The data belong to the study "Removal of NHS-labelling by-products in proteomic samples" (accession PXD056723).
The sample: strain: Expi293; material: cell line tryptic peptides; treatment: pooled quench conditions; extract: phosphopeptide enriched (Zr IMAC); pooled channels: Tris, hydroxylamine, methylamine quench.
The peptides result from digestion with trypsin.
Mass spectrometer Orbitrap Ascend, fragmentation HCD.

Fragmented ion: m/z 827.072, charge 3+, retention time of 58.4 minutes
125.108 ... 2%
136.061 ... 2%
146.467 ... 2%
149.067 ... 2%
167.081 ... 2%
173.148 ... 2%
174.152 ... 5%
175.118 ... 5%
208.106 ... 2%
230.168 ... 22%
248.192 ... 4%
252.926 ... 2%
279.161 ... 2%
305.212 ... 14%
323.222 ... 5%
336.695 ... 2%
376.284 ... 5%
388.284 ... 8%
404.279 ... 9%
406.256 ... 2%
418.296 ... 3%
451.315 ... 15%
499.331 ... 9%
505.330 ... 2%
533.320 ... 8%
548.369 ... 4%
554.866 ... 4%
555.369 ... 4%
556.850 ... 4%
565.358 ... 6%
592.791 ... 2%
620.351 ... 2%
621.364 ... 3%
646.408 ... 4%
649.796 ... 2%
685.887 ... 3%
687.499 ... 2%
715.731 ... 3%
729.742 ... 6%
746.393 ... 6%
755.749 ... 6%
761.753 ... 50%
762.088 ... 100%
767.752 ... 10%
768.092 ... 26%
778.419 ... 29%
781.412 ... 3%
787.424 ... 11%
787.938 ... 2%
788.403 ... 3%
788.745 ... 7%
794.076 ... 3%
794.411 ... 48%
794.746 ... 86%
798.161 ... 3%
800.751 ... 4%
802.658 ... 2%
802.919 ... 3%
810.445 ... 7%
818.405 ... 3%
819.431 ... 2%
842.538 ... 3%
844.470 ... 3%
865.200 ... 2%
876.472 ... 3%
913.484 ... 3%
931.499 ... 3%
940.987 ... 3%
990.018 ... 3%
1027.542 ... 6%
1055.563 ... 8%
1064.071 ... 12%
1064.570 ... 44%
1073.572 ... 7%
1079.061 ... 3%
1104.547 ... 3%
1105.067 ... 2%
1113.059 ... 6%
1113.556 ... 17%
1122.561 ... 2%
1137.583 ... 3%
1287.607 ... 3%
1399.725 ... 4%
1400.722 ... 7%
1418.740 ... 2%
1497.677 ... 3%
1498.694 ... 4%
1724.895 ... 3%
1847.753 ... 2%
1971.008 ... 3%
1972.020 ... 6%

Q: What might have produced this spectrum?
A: (+304.21)-VELS(+79.97)ES(+79.97)EEDK(+304.21)GGK(+304.21) (confidence 0.99)

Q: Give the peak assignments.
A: 305.212 -> tag ion | 376.284 -> a1 | 404.279 -> b1 | 451.315 -> y1 | 499.331 -> y4^2 | 505.330 -> a2 | 533.320 -> b2 | 556.850 -> y5^2 | 565.358 -> y3 | 621.364 -> y6^2 | 646.408 -> b3 | 685.887 -> y7^2 | 794.411 -> precursor-H3PO4^3 | 794.746 -> precursor-H3PO4^3 M+1 | 844.470 -> b5-H3PO4